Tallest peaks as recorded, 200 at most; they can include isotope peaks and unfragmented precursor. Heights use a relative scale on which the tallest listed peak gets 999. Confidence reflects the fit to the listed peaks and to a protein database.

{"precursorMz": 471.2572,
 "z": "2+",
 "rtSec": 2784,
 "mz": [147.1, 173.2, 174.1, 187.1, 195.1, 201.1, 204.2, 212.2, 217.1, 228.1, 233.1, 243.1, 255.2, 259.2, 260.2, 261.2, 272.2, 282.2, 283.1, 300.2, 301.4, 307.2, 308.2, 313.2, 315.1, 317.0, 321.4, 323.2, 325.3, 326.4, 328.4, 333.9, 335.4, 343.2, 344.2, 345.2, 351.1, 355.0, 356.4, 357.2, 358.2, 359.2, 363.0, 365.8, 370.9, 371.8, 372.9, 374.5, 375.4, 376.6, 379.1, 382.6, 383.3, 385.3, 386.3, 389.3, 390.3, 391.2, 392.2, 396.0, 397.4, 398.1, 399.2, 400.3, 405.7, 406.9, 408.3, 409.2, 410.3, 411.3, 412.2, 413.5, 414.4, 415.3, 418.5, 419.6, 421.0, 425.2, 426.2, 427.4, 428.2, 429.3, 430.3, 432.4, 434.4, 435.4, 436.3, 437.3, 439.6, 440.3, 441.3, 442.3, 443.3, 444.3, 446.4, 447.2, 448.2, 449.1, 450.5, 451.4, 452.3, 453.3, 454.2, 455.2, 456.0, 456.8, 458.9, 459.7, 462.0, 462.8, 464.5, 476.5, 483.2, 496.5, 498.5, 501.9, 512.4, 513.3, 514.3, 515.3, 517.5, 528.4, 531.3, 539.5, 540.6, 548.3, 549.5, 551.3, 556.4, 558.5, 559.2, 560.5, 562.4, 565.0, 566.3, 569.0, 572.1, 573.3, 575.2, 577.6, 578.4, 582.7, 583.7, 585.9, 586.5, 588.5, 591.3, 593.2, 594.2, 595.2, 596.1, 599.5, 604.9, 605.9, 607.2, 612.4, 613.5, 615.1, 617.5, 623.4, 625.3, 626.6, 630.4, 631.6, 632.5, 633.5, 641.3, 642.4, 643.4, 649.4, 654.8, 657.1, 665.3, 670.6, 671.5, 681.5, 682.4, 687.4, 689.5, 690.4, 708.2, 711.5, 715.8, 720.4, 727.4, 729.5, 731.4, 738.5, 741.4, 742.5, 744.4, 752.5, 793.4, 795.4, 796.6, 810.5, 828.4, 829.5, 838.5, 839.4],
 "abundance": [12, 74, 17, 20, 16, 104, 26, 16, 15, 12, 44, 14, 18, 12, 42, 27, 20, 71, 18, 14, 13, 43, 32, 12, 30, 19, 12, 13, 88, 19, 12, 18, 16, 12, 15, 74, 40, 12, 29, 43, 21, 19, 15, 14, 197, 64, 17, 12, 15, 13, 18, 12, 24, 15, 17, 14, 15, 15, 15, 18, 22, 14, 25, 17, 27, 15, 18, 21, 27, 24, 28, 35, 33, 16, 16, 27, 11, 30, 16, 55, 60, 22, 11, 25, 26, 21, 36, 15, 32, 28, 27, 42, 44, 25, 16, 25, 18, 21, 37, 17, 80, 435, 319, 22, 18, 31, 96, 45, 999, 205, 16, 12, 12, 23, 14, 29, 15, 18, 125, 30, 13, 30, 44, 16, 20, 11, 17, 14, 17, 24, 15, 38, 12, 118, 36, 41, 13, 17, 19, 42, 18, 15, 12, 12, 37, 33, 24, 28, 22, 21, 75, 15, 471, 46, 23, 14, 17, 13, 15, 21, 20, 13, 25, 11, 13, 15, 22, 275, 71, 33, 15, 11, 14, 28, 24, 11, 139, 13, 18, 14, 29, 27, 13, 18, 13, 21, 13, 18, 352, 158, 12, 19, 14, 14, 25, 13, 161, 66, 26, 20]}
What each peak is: 173.2 = a2; 201.1 = b2; 204.2 = y2; 282.2 = b3-H2O; 351.1 = y3; 428.2 = b4; 429.3 = b4 isotope; 462.0 = p-H2O++; 514.3 = y4; 515.3 = y4 isotope; 591.3 = b5; 625.3 = y5-NH3; 642.4 = y5; 643.4 = y5 isotope; 741.4 = y6; 742.5 = y6 isotope; 828.4 = y7; 829.5 = y7 isotope
Putative peptide: LSVQYFGK
Chance of being right: 99%
Mods: none
Theoretical neutral mass: 940.5018 Da
Intensity explained: 31%
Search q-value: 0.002
Observed mass: 940.500 Da

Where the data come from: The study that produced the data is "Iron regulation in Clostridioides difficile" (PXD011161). The sample is from Clostridioides difficile 050-P50-2011. Experimental condition: material: cells (cytoplasmic proteome); genotype: wild type; treatment: high iron; dose: 15 µM iron; time: exponential growth phase; medium: Clostridium difficile minimal medium (CDMM). The protein sample was treated with trypsin for digestion. MS/MS on LTQ Orbitrap Elite, fragmentation by CID. The fragment scans are low resolution (about ±0.5 m/z).